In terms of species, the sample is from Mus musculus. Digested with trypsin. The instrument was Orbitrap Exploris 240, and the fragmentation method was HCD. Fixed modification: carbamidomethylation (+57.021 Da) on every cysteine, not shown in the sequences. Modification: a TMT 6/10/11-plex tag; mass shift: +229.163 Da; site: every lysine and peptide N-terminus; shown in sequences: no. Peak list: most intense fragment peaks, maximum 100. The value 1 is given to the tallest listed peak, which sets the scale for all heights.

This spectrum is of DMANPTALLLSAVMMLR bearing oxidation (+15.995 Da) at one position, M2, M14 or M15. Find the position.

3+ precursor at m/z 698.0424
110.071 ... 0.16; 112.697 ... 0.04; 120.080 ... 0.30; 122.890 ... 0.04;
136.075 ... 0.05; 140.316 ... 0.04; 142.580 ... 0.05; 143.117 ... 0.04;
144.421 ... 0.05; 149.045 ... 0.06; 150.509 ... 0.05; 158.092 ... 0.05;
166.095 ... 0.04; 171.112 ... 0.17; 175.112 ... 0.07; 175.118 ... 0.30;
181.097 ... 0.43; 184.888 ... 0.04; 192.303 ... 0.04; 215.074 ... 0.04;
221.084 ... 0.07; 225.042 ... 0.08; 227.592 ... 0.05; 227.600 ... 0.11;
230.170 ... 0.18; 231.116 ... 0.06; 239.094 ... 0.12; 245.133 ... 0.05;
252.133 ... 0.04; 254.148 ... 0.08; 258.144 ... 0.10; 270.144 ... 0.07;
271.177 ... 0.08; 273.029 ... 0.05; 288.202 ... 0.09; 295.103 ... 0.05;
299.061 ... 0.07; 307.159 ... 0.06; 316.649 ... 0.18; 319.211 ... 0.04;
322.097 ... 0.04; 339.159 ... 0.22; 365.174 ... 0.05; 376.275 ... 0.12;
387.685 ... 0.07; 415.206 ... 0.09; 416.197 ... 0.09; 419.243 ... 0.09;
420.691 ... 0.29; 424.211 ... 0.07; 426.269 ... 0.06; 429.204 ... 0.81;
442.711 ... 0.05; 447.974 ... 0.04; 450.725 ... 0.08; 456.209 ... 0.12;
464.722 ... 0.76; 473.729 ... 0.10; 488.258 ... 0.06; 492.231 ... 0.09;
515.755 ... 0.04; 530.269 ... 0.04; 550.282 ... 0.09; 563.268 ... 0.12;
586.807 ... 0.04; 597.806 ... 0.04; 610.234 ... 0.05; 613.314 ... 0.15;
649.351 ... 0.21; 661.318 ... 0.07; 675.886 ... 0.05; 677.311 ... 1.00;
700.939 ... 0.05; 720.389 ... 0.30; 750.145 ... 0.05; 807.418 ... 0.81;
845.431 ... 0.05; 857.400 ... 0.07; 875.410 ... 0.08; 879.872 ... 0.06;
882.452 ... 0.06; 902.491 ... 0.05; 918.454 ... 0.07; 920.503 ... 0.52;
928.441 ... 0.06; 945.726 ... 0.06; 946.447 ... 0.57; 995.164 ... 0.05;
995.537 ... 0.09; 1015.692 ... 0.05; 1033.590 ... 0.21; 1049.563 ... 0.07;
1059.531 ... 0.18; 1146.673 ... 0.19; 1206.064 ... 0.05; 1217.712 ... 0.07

Localization to M2 is in line with b4 at 677.311, y7 at 807.418 and b7 at 946.447; localization to M14 is not. M2 accounts for b4 at 677.311, y7 at 807.418 and b7 at 946.447, which M15 cannot do. The site is M2, that is, DM[Oxidation]ANPTALLLSAVMMLR.

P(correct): 0.99
Interpreted peaks:
175.118: y1
288.202: y2
419.243: y3
550.282: y4
649.351: y5
720.389: y6
807.418: y7
920.503: y8
1033.590: y9
1146.673: y10
1217.712: y11
492.231: b2
563.268: b3
677.311: b4
875.410: b6
946.447: b7
1059.531: b8
158.092: y1-NH3
271.177: y2-NH3
902.491: y8-H2O
613.314: b4-CH4SO
857.400: b6-H2O
882.452: b7-CH4SO
928.441: b7-H2O
995.537: b8-CH4SO
918.454: a7
143.117: int(AV-CO)
171.112: int(AV)
231.116: int(VM)
245.133: int(ML)
252.133: int(PTA-H2O)
258.144: int(SAV)
270.144: int(PTA)
230.170: intact tag